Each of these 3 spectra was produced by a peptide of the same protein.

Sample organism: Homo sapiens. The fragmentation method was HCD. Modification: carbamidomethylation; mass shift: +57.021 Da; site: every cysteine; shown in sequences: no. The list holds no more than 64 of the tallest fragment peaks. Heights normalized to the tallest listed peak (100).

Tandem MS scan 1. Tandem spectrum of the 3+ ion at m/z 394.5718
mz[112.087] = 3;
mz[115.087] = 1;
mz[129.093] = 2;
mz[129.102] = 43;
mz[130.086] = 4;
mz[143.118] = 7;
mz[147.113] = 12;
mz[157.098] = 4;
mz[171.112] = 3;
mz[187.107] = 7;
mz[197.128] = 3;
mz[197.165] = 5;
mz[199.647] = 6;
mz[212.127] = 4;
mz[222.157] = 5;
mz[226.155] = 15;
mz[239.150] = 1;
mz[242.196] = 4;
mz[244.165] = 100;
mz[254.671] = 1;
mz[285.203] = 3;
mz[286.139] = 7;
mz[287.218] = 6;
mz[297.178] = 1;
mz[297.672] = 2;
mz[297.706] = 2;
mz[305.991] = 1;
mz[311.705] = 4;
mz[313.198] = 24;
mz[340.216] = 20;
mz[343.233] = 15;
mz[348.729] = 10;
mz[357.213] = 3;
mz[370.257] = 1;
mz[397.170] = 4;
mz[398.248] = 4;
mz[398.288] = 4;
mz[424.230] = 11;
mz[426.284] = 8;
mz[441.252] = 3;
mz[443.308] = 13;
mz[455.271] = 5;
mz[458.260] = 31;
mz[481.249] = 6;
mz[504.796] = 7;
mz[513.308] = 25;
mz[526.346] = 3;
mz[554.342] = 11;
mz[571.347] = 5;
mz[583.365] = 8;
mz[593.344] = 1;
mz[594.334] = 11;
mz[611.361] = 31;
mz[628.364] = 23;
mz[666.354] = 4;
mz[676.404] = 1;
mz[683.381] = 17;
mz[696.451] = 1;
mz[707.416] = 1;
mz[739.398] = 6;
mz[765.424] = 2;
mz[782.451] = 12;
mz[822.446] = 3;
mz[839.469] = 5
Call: (+43.01)-IRIQGLDVPK - secure
Labelled peaks:
immonium R-NH3: 112.087
a1+: 129.102
y1-NH3+: 130.086
GL-CO internal: 143.118
y1+: 147.113
b1+: 157.098
GL internal: 171.112
VP internal: 197.128
y2-H2O+: 226.155
y2+: 244.165
a2+: 285.203
GLD internal: 286.139
b5-H2O++: 297.178
b5-NH3++: 297.672
b2+: 313.198
y3+: 343.233
RIQ internal: 398.248
a3+: 398.288
b3+: 426.284
RIQG internal: 455.271
y4+: 458.260
y9-NH3++: 504.796
y9++: 513.308
a4+: 526.346
b4+: 554.342
y5+: 571.347
a5+: 583.365
b5-NH3+: 594.334
b5+: 611.361
y6+: 628.364
b6-NH3+: 707.416
y7-NH3+: 739.398
b7-NH3+: 822.446
b7+: 839.469

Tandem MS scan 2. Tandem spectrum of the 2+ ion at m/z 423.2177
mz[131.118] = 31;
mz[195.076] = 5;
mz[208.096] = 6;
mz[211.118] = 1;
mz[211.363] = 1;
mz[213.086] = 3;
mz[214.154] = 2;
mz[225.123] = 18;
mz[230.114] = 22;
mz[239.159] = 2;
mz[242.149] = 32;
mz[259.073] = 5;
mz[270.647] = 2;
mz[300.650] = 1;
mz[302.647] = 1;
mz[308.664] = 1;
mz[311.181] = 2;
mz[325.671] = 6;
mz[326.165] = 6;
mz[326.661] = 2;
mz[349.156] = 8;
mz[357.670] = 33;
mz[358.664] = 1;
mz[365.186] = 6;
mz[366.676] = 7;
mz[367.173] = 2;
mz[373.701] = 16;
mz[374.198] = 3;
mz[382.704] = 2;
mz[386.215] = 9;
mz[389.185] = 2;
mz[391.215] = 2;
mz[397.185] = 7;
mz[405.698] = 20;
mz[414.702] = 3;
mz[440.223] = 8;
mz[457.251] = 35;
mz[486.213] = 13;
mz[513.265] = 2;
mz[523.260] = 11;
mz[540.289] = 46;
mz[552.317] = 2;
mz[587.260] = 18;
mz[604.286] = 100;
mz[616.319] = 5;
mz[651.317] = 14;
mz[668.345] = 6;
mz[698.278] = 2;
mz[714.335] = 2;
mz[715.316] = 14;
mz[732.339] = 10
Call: LQM(+15.99)ARPN - secure
Labelled peaks:
y2-NH3+: 213.086
a2+: 214.154
b2-NH3+: 225.123
y2+: 230.114
b2+: 242.149
y5-CH4SO++: 270.647
y5++: 302.647
b5++: 308.664
y6++: 366.676
y3+: 386.215
b3+: 389.185
precursor-CH4SO++: 391.215
precursor-NH3++: 414.702
y4-NH3+: 440.223
y4+: 457.251
y5-CH4SO+: 540.289
y5-NH3+: 587.260
y5+: 604.286
b5+: 616.319
y6-CH4SO+: 668.345
y6-NH3+: 715.316
y6+: 732.339

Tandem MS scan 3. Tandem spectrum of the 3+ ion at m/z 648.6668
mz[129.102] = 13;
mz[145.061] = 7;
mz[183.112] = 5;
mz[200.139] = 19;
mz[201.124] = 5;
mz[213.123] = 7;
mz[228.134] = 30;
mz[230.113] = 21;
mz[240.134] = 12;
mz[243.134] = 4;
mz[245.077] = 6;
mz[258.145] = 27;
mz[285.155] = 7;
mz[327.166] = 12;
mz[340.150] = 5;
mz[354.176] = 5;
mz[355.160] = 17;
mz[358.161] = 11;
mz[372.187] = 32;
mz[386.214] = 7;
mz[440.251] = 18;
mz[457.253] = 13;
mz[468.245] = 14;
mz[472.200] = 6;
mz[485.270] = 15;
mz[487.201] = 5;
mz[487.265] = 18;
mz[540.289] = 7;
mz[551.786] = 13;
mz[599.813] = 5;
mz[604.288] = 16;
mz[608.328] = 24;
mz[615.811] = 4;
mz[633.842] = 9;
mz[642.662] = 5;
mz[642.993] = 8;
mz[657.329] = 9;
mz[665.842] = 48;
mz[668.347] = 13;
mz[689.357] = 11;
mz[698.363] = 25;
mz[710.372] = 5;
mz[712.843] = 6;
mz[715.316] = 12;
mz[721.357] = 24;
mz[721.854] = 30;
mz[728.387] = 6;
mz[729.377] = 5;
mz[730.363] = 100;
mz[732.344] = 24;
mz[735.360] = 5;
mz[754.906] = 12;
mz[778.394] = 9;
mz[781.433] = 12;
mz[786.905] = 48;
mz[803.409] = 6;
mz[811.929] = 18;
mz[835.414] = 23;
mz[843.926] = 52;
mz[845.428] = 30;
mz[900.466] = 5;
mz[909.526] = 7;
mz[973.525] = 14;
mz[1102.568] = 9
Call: SGLNIEDLEKLQM(+15.99)ARPN - secure
Labelled peaks:
b2+: 145.061
LN-CO internal: 200.139
LN internal: 228.134
y2+: 230.113
b3-H2O+: 240.134
IE internal: 243.134
ED internal: 245.077
b3+: 258.145
GLN internal: 285.155
b4-H2O+: 354.176
b4-NH3+: 355.160
y6-NH3++: 358.161
b4+: 372.187
y3+: 386.214
y4+: 457.253
b5-NH3+: 468.245
NIED internal: 472.200
b5+: 485.270
EDLE internal: 487.201
y8++: 487.265
y5-CH4SO+: 540.289
y9++: 551.786
y10-NH3++: 599.813
y5+: 604.288
y10++: 608.328
y11-CH4SO++: 633.842
precursor-H2O+++: 642.662
precursor-NH3+++: 642.993
y11-NH3++: 657.329
y11++: 665.842
y6-CH4SO+: 668.347
y12-CH4SO++: 698.363
y6-NH3+: 715.316
y12-H2O++: 721.357
y12-NH3++: 721.854
y12++: 730.363
y6+: 732.344
y13-CH4SO++: 754.906
y13-NH3++: 778.394
y7-CH4SO+: 781.433
y13++: 786.905
y14-CH4SO++: 811.929
y14-NH3++: 835.414
y14++: 843.926
y7+: 845.428
y15++: 900.466
y8-CH4SO+: 909.526
y8+: 973.525
y9+: 1102.568

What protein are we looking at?
Oncostatin-M (OSM, P13725).

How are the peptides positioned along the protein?
IRIQGLDVPK (60-69), SGLNIEDLEKLQMARPN (126-142), LQMARPN (136-142).

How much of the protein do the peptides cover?
27 of 252 residues; coverage 11%.